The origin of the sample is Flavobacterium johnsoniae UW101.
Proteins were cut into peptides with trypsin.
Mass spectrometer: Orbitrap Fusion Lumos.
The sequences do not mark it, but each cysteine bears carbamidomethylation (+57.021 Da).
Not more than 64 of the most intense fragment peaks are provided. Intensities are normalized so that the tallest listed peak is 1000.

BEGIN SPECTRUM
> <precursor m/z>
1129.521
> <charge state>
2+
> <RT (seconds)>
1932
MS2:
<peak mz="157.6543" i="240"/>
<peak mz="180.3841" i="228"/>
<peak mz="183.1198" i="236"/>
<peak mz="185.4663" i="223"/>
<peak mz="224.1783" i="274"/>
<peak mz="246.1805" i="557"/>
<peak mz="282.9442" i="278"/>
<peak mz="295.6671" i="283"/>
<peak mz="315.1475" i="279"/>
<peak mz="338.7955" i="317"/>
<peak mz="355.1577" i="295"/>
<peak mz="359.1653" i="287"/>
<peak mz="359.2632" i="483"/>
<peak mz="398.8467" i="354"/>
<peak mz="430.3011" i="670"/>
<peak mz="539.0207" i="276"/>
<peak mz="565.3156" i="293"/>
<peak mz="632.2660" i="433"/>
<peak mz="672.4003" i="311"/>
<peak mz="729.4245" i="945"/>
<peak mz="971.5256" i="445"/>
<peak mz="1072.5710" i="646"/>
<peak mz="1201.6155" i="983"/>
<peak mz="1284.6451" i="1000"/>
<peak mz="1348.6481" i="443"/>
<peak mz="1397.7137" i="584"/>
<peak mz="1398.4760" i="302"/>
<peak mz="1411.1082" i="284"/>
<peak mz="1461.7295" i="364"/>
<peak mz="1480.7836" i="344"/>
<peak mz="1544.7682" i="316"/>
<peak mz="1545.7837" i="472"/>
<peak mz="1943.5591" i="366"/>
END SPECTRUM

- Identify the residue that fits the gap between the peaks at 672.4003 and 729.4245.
  Difference 57.0242, in line with glycine (G) (residue mass 57.0215).

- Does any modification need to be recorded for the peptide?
  Yes, the peptide has oxidation on M8 and oxidation on M10.

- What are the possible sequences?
  GTSGPSYM[Oxidation]LM[Oxidation]ETNQGNQALVK - secure, 99%

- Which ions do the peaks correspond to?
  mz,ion
1284.6451,y12-CH4SO
1201.6155,y11
729.4245,y7
430.3011,y4
1072.5710,y10
246.1805,y2
359.2632,y3
1545.7837,y14-CH4SO isotope
971.5256,y9
1348.6481,y12
632.2660,b7-H2O
1461.7295,y13
1544.7682,y14-CH4SO
672.4003,y6